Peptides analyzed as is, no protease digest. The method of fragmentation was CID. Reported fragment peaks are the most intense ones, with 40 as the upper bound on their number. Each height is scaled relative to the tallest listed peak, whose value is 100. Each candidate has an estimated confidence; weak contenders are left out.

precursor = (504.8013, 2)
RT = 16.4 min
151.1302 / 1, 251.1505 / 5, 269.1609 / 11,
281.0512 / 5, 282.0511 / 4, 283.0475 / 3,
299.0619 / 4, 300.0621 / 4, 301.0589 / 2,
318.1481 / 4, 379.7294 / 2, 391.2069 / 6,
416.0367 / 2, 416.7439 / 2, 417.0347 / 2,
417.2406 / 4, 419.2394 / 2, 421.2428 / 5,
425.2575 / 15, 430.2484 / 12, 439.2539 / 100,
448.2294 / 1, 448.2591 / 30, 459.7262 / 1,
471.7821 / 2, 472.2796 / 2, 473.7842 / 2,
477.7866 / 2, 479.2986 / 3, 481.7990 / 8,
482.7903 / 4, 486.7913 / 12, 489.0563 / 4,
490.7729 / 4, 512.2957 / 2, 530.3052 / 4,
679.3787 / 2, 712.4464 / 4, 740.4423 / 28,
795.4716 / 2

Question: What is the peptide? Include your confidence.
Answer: {"GRKSTPLHL": "firm"}

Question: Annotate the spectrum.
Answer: 439.2539 b8++, 740.4423 b7, 430.2484 b8-H2O++, 269.1609 y2, 251.1505 y2-H2O, 530.3052 b5, 712.4464 a7, 479.2986 y4, 512.2957 b5-H2O, 795.4716 y7